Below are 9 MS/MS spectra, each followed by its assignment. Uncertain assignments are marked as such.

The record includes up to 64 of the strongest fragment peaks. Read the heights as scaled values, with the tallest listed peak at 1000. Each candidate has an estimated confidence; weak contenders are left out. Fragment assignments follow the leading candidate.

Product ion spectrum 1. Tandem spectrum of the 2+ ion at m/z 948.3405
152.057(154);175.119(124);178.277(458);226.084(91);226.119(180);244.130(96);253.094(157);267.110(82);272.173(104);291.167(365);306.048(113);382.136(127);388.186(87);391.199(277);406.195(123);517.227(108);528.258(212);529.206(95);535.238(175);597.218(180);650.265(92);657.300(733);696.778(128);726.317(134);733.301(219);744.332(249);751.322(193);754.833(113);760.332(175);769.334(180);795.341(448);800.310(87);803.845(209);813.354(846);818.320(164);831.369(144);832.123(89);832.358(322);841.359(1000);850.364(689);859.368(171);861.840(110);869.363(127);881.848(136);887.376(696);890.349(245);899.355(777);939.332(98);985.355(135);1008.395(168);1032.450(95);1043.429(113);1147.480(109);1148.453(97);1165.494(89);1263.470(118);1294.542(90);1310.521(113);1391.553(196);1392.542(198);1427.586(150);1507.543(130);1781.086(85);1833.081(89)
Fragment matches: b(7)-H3PO4 813.354, precursor-H3PO4^2 899.355, b(5) 657.300, y(9)-H3PO4 887.376, y(3) 291.167, b(3) 391.199, b(6) 744.332, y(7)-H3PO4 733.301, b(4) 528.258, y(5) 535.238, b(8) 1008.395, b(14)-H3PO4^2 818.320, int DH 253.094, y(9) 985.355, b(6)-H2O 726.317, b(13)-H3PO4 1507.543, int DHE 382.136, y(4) 406.195, b(11)-H3PO4 1263.470, b(15)-H3PO4^2 861.840, y(5)-H2O 517.227, precursor-H2O^2 939.332, b(10)-H3PO4 1148.453, int DK 244.130, int FDHE 529.206, y(6) 650.265, y(4)-H2O 388.186, int HE 267.110
Ranking: {"KFDHESS[Phospho]PGT[Phospho]DEDKSG": "95%"}
Elemental formula: C71H108N20O37P2 | Monoisotopic mass: 1894.6659 Da | Error: +0.3 ppm | Bonds covered: 10 of 15 | Precursor neutral mass: 1894.666 Da

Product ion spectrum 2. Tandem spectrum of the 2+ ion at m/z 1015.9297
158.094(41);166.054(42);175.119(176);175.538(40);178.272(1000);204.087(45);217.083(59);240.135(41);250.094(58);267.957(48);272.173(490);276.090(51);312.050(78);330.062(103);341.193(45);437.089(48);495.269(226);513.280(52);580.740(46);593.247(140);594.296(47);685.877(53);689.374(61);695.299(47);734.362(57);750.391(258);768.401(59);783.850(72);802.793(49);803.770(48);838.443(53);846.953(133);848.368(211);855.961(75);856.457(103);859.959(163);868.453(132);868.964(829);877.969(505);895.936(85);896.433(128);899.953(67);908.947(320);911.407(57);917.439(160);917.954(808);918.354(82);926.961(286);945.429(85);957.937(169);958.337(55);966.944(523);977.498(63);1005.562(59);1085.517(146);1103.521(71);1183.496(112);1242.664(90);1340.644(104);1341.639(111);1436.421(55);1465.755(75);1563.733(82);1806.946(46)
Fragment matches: none
Ranking: unknown
Precursor neutral mass: 2029.845 Da

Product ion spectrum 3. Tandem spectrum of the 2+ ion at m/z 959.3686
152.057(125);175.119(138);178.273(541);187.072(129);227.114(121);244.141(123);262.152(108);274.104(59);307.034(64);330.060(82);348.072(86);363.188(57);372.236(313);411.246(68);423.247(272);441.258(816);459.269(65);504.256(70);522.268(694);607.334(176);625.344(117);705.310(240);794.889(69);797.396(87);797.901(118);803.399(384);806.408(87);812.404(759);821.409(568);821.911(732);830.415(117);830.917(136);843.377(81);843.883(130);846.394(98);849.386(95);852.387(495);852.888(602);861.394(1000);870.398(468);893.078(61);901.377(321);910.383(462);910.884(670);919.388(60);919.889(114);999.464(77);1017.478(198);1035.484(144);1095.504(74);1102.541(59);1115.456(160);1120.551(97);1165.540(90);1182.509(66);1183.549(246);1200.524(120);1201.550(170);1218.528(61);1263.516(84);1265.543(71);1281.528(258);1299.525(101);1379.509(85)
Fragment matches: none
Ranking: none found
Precursor neutral mass: 1916.723 Da

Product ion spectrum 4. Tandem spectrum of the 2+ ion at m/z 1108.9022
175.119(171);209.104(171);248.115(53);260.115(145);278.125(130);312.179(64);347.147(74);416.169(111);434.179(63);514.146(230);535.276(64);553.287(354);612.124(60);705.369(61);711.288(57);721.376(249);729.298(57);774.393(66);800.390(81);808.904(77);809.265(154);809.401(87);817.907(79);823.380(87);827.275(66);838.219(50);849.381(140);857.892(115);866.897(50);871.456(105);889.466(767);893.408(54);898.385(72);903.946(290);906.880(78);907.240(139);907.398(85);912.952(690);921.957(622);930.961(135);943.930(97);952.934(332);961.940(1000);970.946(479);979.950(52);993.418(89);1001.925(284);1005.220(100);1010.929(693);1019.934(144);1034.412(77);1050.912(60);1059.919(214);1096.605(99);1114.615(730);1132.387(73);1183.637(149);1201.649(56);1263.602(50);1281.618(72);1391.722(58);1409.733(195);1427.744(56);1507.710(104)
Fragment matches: y(9) 889.466, y(11) 1114.615, y(5) 553.287, y(7) 721.376, precursor-H3PO4^2 1059.919, y(14)-H3PO4 1409.733, y(1) 175.119, b(2) 209.104, y(12)-H3PO4 1183.637, b(3)-H3PO4 278.125, y(9)-H2O 871.456, y(14) 1507.710, b(8)-H3PO4 1005.220, y(11)-H2O 1096.605, y(12) 1281.618, y(5)-H2O 535.276, y(2) 312.179, y(14)-H3PO4^2 705.369, b(5)-H3PO4 612.124, b(7)-H3PO4 838.219, y(12)-H2O 1263.602
Ranking: {"HAS[Phospho]S[Phospho]S[Phospho]PES[Phospho]PKPAPAPGSHR": "99%"}
Elemental formula: C80H129N27O39P4 | Monoisotopic mass: 2215.7891 Da | Error: +0.3 ppm | Bonds covered: 9 of 18 | Precursor neutral mass: 2215.790 Da

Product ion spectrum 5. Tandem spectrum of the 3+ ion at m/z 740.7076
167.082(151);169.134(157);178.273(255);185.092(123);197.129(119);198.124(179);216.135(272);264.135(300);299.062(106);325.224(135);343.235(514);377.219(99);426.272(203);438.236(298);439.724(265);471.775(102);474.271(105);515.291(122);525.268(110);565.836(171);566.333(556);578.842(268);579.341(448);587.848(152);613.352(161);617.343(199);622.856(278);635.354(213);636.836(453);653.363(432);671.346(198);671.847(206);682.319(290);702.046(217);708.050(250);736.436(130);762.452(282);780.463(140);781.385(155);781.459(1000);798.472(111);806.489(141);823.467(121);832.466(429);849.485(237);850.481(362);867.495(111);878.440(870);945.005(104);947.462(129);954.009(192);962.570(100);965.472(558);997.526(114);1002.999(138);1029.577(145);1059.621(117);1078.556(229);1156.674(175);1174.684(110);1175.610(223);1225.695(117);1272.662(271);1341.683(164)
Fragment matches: b(8) 781.459, y(8) 878.440, y(9) 965.472, int PSGPVK 566.333, y(3) 343.235, y(12)^2 636.836, b(12)-H3PO4^2 579.341, b(7) 653.363, b(9)-H3PO4 850.481, int PSGPV 438.236, y(6) 682.319, b(13)-H3PO4^2 622.856, b(2) 216.135, y(12) 1272.662, y(8)^2 439.724, precursor-H3PO4^3 708.050, y(10) 1078.556, y(11) 1175.610, b(7)-H2O 635.354, b(13)^2 671.847, y(4)-H3PO4 426.272, y(13)-H3PO4^2 671.346, y(19)-H3PO4^2 954.009, b(2)-H2O 198.124, y(13)-H3PO4 1341.683, int PV-CO 169.134, y(7) 781.385, y(12)-H3PO4^2 587.848, int SP-H2O 167.082, y(8)-H3PO4 780.463, y(19)^2 1002.999, y(3)-H2O 325.224, y(9)-H2O 947.462, int SP 185.092, int PV 197.129, y(20)-H3PO4^2 997.526, y(9)-H3PO4 867.495, y(12)-H3PO4 1174.684, b(10)-H3PO4^2 474.271
Ranking: {"KSPSGPVKS[Phospho]PPLSPVGTT[Phospho]PVK": "95%"}
Elemental formula: C93H160N24O34P2 | Monoisotopic mass: 2219.1004 Da | Error: +0.3 ppm | Bonds covered: 11 of 20 | Precursor neutral mass: 2219.101 Da

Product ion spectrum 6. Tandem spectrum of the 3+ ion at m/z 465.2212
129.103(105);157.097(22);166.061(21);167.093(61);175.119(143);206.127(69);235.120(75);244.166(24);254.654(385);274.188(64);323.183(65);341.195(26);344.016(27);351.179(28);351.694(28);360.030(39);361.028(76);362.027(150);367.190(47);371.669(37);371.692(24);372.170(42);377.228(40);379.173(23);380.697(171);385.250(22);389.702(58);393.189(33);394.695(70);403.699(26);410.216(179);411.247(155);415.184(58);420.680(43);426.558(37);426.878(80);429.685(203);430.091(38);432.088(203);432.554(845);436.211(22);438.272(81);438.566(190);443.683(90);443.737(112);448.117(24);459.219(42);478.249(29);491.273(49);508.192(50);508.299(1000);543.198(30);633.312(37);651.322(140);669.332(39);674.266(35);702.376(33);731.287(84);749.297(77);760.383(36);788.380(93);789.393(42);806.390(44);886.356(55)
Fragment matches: y(4) 508.299, y(4)^2 254.654, b(4)-H3PO4 410.216, y(3) 411.247, y(1) 175.119, b(7)-H3PO4 651.322, y(8)^2 443.737, b(8)-H3PO4 788.380, b(8)^2 443.683, b(7)-H2O 731.287, b(7) 749.297, int HP 235.120, b(8)-H3PO4^2 394.695, y(3)^2 206.127, y(5)^2 323.183, y(2) 274.188, b(8) 886.356, b(4) 508.192, y(4)-NH3 491.273, precursor-H2O^3 459.219, b(8)-H3PO4+i 789.393, b(6)-H2O 674.266, y(6) 702.376, y(9)-H3PO4^2 478.249, y(6)^2 351.694, b(3) 341.195, int PSGH 379.173, a(2) 157.097, y(11)^3 436.211
Ranking: {"SPRS[Phospho]PSGHPHVR": "98%"}
Elemental formula: C55H89N22O19P | Monoisotopic mass: 1392.6412 Da | Error: +0.4 ppm | Bonds covered: 9 of 11 | Precursor neutral mass: 1392.642 Da

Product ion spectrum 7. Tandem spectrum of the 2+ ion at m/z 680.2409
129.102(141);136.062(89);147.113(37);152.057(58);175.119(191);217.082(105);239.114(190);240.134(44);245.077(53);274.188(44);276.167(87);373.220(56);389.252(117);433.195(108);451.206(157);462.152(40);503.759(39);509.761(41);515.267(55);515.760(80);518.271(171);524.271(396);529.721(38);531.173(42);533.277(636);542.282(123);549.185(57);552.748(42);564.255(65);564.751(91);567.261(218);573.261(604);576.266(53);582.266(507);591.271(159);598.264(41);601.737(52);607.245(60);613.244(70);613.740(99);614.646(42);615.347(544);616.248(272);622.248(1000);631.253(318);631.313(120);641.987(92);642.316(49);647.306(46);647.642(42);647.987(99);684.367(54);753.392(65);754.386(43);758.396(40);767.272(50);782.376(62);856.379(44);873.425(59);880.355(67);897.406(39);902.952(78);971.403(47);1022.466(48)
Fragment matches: y(5) 615.347, precursor-H3PO4^2 631.253, y(1) 175.119, y(3) 389.252, y(2) 276.167, y(6)-H3PO4 684.367
Ranking: {"S[Phospho]SRS[Phospho]S[Phospho]PELTR": "50%", "S[Phospho]S[Phospho]RSS[Phospho]PELTR": "35%", "SS[Phospho]RS[Phospho]S[Phospho]PELTR": "15%"}
Precursor neutral mass: 1358.467 Da

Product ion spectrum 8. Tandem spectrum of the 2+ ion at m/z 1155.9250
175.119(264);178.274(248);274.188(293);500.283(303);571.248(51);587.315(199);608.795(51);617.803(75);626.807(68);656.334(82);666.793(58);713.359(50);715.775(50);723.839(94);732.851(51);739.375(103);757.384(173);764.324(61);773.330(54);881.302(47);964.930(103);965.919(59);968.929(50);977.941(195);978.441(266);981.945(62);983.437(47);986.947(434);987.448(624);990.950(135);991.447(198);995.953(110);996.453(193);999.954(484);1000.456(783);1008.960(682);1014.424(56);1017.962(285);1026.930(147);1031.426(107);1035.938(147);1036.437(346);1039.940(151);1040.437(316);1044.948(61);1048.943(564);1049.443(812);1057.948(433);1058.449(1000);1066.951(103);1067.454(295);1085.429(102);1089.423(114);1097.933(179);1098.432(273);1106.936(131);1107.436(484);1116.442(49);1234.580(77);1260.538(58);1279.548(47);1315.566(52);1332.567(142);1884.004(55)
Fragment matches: none
Ranking: unassigned
Precursor neutral mass: 2309.835 Da

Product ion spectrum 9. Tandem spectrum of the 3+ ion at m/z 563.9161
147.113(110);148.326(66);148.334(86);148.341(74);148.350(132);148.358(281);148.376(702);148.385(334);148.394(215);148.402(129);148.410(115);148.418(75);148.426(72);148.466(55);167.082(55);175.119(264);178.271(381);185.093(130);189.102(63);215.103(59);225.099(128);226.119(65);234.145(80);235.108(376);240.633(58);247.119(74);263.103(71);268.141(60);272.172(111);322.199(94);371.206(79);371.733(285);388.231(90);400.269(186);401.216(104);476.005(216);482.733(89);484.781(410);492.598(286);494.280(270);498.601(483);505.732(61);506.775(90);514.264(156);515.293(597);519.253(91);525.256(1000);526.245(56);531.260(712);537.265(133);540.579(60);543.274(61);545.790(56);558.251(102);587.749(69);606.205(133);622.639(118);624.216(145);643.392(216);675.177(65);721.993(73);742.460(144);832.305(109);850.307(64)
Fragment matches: precursor-H3PO4^3 531.260, y(4) 515.293, y(8)^2 484.781, y(6)^2 371.733, y(1) 175.119, y(5) 643.392, y(3) 400.269, b(6)-H3PO4 624.216, y(6) 742.460, y(2) 272.172, y(5)^2 322.199, b(8)-H3PO4 850.307
Ranking: {"S[Phospho]RSGSS[Phospho]PEVKDKPR": "40%", "SRSGS[Phospho]S[Phospho]PEVKDKPR": "20%", "SRS[Phospho]GSS[Phospho]PEVKDKPR": "15%", "S[Phospho]RSGS[Phospho]SPEVKDKPR": "10%"}
Precursor neutral mass: 1688.726 Da

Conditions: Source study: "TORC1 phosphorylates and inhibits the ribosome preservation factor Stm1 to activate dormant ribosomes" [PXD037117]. Species in the dataset: Saccharomyces cerevisiae and Homo sapiens. The instrument used was Orbitrap Fusion Lumos.